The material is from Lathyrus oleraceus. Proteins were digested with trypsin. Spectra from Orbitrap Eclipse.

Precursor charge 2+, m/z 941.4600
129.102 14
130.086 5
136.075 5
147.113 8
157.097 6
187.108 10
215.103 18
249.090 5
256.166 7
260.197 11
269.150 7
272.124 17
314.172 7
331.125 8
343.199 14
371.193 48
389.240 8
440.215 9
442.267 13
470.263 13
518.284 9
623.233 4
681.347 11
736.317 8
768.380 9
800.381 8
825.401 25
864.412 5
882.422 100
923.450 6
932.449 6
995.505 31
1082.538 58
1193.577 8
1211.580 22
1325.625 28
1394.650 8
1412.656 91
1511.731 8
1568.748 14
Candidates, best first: {"VDVGVSNESIGGSYEELK": 0.99}
Mods: none
Molecular formula: C80H128N20O32
Share of listed intensity explained: 94%
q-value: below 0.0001
From protein: AIG1-type G domain-containing protein (KIW84_050072, A0A9D4WIU8)
Residues: 14-31
Stretches of unproven order: V1-D2
Annotation: 147.11: y(1) +K, 260.20: y(2) +L, 389.24: y(3) +E, 518.28: y(4) +E, 681.35: y(5) +Y, 768.38: y(6) +S, 825.40: y(7) +G, 882.42: y(8) +G, 995.51: y(9) +I, 1082.54: y(10) +S, 1211.58: y(11) +E, 1325.63: y(12) +N, 1412.66: y(13) +S, 1511.73: y(14) +V, 1568.75: y(15) +G, 215.10: b(2) +VD, 314.17: b(3) +V, 371.19: b(4) +G, 470.26: b(5) +V, 800.38: b(8) +SNE, 129.10: y(1)-H2O, 130.09: y(1)-NH3, 864.41: y(8)-H2O, 1193.58: y(11)-H2O, 1394.65: y(13)-H2O, 187.11: a(2), 343.20: a(4), 442.27: a(5), 932.45: precursor-H2O^2, 157.10: int. VG, 256.17: int. VGV, 272.12: int. DVG, 331.13: int. SNE, 136.08: immonium Y